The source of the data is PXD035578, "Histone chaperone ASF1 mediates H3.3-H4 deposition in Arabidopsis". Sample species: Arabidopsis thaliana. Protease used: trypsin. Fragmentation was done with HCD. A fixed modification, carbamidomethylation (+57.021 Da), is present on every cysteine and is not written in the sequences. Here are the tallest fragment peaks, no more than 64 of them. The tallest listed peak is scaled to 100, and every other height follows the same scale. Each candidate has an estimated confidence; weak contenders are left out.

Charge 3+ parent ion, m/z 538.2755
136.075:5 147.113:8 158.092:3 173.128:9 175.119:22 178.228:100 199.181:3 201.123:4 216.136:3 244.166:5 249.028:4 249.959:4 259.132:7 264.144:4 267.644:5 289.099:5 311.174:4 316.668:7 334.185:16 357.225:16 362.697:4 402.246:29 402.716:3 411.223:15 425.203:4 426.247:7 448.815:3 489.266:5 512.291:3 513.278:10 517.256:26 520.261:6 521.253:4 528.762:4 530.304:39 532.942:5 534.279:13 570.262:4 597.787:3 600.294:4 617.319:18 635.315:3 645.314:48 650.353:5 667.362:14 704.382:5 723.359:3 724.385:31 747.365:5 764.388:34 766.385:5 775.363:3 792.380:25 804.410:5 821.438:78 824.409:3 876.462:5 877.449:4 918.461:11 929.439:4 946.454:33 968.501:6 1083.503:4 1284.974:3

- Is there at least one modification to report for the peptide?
  No modifications to list.

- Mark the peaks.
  [(175.119, "y1 +R"), (402.246, "y4 +GAV"), (530.304, "y5 +Q"), (667.362, "y6 +H"), (334.185, "y6++"), (724.385, "y7 +G"), (362.697, "y7++"), (821.438, "y8 +P"), (411.223, "y8++"), (968.501, "y9 +F"), (357.225, "b3 +RTV"), (517.256, "b4 +C"), (259.132, "b4++"), (645.314, "b5 +Q"), (792.380, "b6 +F"), (946.454, "b8 +PG"), (1083.503, "b9 +H"), (158.092, "y1-NH3"), (513.278, "y5-NH3"), (804.410, "y8-NH3"), (775.363, "b6-NH3"), (929.439, "b8-NH3"), (617.319, "a5"), (764.388, "a6"), (918.461, "a8"), (173.128, "internal-TV-CO"), (201.123, "internal-TV"), (289.099, "internal-CQ")]

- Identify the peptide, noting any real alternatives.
  RTVCQFPGHQGAVR
How sure: 99%

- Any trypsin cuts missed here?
  Missed cleavages: 1; C-terminal to R1.

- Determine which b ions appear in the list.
  b3, b4, b5, b6, b8 and b9.